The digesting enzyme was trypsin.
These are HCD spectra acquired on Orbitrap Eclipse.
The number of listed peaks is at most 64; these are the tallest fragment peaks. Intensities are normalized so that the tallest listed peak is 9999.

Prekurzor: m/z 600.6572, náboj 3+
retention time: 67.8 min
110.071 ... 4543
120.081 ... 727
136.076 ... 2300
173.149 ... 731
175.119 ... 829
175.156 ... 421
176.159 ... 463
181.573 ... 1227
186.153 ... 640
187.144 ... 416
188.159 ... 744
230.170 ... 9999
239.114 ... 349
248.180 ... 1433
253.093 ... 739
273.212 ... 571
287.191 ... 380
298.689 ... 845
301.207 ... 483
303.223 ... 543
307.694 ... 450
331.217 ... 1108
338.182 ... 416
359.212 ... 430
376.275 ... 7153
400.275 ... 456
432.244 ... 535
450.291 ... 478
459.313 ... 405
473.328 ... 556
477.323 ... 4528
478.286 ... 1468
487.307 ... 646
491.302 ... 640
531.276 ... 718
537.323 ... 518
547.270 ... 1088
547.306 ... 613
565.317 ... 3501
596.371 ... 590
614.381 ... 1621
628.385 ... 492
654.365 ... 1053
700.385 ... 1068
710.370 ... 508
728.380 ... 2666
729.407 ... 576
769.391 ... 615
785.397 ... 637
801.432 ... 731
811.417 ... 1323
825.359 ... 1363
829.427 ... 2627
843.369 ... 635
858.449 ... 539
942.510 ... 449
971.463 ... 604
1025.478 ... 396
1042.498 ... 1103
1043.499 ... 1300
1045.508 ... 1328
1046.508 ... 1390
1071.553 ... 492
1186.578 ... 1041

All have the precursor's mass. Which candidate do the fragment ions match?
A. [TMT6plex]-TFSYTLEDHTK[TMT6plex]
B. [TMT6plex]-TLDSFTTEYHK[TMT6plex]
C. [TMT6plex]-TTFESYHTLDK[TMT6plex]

A, i.e. [TMT6plex]-TFSYTLEDHTK[TMT6plex]. The b and y ion matches total 14 for A, 2 for B and 3 for C.

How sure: 99%
Peak annotations: immonium H 110.071; immonium F 120.081; immonium Y 136.076; tag ion 230.170; int(HT) 239.114; int(DH) 253.093; y3-H2O++ 298.689; a1 303.223; y3++ 307.694; b1 331.217; y1 376.275; a2 450.291; y2-H2O 459.313; y2 477.323; b2 478.286; a3 537.323; b3-H2O 547.306; b3 565.317; y3-H2O 596.371; y3 614.381; a4 700.385; b4-H2O 710.370; b4 728.380; y4 729.407; a5 801.432; b5-H2O 811.417; b5 829.427; y5 858.449; b6 942.510; b7 1071.553; b8 1186.578